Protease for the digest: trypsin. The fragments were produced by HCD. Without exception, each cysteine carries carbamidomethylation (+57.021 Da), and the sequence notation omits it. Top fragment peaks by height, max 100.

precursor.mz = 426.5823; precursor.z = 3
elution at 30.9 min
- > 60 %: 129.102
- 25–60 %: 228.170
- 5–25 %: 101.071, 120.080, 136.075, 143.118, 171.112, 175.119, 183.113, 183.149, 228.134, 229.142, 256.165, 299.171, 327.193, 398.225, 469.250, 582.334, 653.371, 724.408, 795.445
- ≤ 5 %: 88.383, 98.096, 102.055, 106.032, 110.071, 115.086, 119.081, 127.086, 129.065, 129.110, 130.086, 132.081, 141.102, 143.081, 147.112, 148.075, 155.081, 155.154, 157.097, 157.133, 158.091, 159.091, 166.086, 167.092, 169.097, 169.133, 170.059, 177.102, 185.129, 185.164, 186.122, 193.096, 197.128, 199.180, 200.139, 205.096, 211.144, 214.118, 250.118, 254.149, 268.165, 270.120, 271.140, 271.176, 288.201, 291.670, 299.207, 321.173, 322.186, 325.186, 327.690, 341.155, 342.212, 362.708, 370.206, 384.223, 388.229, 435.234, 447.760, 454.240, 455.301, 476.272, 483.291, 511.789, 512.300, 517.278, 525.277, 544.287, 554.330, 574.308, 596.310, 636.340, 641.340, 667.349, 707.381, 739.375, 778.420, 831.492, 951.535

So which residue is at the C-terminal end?
Arginine, i.e. R.

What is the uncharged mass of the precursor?
1276.725 Da. Working: subtract the proton mass 1.00728 from the m/z, then multiply by 3.

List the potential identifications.
LNVGGLAHEVLR
Match probability: 0.99
Alternative assignments: -

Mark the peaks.
mz,ion
102.055,imm(E)
110.071,imm(H)
129.110,imm(R)
158.091,y1-NH3
175.119,y1
200.139,a2
214.118,int VGG
228.134,b2
271.140,int NVG
271.176,y2-NH3
288.201,y2
299.171,int GGLA
299.207,a3
322.186,int LAH
362.708,y6++
384.223,b4
447.760,y8++
476.272,y9++
554.330,b6
574.308,y11-NH3++
636.340,y5-NH3
653.371,y5
707.381,y6-NH3
724.408,y6
951.535,y9

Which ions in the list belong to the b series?
b2, b4 and b6.

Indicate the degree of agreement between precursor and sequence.
m/z (calc) = 426.5823; error = -0.1 ppm.

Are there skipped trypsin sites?
Missed sites: 0.